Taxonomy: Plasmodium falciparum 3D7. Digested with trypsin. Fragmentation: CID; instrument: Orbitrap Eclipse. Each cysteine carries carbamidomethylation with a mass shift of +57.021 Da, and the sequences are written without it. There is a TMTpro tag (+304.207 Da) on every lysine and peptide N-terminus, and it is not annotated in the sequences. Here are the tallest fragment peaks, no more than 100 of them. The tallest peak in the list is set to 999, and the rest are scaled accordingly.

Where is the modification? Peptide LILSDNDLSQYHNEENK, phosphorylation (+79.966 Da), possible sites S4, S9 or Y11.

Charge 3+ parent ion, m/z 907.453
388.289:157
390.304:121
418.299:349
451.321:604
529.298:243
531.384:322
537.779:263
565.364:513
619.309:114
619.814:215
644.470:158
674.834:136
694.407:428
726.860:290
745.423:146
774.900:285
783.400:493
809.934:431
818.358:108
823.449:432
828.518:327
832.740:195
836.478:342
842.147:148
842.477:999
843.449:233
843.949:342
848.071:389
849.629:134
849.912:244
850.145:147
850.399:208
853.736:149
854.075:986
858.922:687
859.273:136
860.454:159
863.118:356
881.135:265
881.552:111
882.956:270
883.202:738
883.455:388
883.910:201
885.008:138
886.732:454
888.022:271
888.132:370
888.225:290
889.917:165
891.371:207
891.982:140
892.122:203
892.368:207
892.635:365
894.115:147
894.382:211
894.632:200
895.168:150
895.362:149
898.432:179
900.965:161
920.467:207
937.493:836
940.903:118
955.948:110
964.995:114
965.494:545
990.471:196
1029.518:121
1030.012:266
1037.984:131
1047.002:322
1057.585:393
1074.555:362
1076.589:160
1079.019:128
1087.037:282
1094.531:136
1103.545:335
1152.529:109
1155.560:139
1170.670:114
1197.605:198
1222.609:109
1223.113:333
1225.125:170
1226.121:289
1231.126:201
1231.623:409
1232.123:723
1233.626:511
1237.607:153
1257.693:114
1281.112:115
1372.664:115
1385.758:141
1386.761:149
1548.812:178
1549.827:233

The site turns out to be S4: LILS(ph)DNDLSQYHNEENK. Looking at y9^2+ at 726.860, y10^2+ at 783.400 and b7 at 1155.560, the match is with S4, not with S9. Compatible with y9^2+ at 726.860, y10^2+ at 783.400 and y7 at 1237.607: S4. Not compatible: Y11.

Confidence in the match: 99%
Peaks accounted for:
390.304: a1
418.299: b1
451.321: y1
531.384: b2
537.779: y6^2+
565.364: y2
619.309: y7^2+
644.470: b3
674.834: y8-17^2+
694.407: y3
726.860: y9^2+
783.400: y10^2+
823.449: y4
828.518: b5-98
843.449: b12-98^2+
843.949: b12-98^2+ 13C
920.467: y5-17
937.493: y5
964.995: b14-98^2+
1029.518: b15-98^2+
1030.012: b15-98^2+ 13C
1057.585: b7-98
1074.555: y6
1155.560: b7
1170.670: b8-98
1237.607: y7
1257.693: b9-98
1385.758: b10-98
1386.761: b10-98 13C